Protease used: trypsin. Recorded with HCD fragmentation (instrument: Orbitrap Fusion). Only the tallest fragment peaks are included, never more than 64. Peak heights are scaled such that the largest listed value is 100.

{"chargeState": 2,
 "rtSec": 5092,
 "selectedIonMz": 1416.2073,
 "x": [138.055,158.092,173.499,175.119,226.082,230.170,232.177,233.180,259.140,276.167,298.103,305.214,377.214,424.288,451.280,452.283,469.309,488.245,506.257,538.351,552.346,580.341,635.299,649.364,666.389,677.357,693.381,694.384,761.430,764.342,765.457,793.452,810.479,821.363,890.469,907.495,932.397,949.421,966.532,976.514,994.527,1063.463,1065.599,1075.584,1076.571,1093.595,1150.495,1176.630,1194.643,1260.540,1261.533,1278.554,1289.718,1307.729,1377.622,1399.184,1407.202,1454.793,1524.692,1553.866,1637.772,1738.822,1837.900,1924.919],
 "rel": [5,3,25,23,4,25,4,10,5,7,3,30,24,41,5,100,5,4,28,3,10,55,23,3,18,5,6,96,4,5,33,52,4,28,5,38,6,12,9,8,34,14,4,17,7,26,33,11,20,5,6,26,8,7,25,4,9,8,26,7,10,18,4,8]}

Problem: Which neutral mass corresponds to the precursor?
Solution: In daltons, 2830.400, from (m/z − 1.00728) × 2.

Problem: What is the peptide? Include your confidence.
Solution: [TMTpro]-FQNVNSVTLFVQSNQGEEETTR
Estimated probability: 99%

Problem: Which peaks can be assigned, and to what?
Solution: 158.09 y(1)-NH3, 175.12 y(1), 259.14 y(2)-NH3, 276.17 y(2), 305.21 cleaved tag, 377.21 y(3), 424.29 a(1), 452.28 b(1), 488.25 y(4)-H2O, 506.26 y(4), 552.35 a(2), 580.34 b(2), 635.30 y(5), 666.39 a(3), 677.36 b(3)-NH3, 694.38 b(3), 764.34 y(6), 765.46 a(4), 793.45 b(4), 821.36 y(7), 890.47 b(5)-NH3, 907.50 b(5), 932.40 y(8)-NH3, 949.42 y(8), 966.53 a(6), 976.51 b(6)-H2O, 994.53 b(6), 1063.46 y(9), 1065.60 a(7), 1075.58 b(7)-H2O, 1076.57 b(7)-NH3, 1093.60 b(7), 1150.50 y(10), 1176.63 b(8)-H2O, 1194.64 b(8), 1260.54 y(11)-H2O, 1261.53 y(11)-NH3, 1278.55 y(11), 1289.72 b(9)-H2O, 1307.73 b(9), 1377.62 y(12), 1407.20 parent-H2O++, 1454.79 b(10), 1524.69 y(13), 1553.87 b(11), 1637.77 y(14), 1738.82 y(15), 1837.90 y(16), 1924.92 y(17)

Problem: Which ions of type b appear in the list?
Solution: b1, b2, b3, b4, b5, b6, b7, b8, b9, b10 and b11.

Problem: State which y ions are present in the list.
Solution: y1, y2, y3, y4, y5, y6, y7, y8, y9, y10, y11, y12, y13, y14, y15, y16 and y17.

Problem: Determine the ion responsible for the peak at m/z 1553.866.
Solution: m/z 1553.866 = b(11); the first 11 residues (FQNVNSVTLFV), charge 1+.